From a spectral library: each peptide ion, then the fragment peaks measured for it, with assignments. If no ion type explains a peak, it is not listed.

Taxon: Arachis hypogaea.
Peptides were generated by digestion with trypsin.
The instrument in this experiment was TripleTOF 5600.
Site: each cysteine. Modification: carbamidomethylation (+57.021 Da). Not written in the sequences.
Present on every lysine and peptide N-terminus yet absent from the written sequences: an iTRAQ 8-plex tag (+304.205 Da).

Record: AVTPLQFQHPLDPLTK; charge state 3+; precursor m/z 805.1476
110.073 63 Imm-H
211.144 22 internal-PL
376.253 100 b1
451.316 61 y1
475.314 74 b2
552.362 26 y2
558.357 47 b3-18
576.358 66 b3
762.491 88 y4
786.489 31 b5
877.540 22 y5
914.578 19 b6
1061.642 27 b7
1087.649 41 y7
1189.682 39 b8
1651.905 23 b12
Chance of being right: 99%